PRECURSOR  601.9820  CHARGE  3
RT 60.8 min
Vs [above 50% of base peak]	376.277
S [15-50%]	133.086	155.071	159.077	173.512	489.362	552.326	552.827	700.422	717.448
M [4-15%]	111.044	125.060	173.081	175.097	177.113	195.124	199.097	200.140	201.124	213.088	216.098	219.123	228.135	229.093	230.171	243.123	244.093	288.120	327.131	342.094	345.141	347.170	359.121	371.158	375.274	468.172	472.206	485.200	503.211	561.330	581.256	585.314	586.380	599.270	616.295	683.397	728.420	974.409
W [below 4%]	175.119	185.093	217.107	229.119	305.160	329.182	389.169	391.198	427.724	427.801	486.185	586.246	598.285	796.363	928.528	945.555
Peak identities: 376.277 (y1); 489.362 (y2); 717.448 (y4); 945.555 (y6); 159.077 (b2); 288.120 (b3); 389.169 (b4); 503.211 (b5); 616.295 (b6); 974.409 (b9); 586.380 (y3-NH3); 700.422 (y4-NH3); 928.528 (y6-NH3); 371.158 (b4-H2O); 485.200 (b5-H2O); 486.185 (b5-NH3); 598.285 (b6-H2O); 599.270 (b6-NH3); 200.140 (int NI-CO); 201.124 (int ID-CO); 216.098 (int TN); 228.135 (int NI); 229.093 (int NN); 229.119 (int ID); 244.093 (int DQ); 327.131 (int ETN-H2O); 329.182 (int TNI); 345.141 (int ETN); 359.121 (int DQD); 472.206 (int IDQD); 230.171 (whole tag)
Peptide candidates:
1. SAETNIDQDINNLK(+229.16), probability 0.99
Modifications: a TMT 6/10/11-plex tag on K14
Molecular formula: C72[13C]4H127N20[15N]O29
Calculated monoisotopic mass: 1802.9213 Da
Error: +1.6 ppm
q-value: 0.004
From protein: Dystonin (DST, Q03001)
Residues: 6560-6573
Protein's organism: Homo sapiens
Residues the ladder does not order: S1-A2, D7-Q8

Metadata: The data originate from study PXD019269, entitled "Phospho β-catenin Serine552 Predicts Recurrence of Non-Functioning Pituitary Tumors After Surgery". The sample material stems from Homo sapiens. The proteins had been digested by trypsin. Mass spectrometer: LTQ Orbitrap. Fragmentation method: HCD.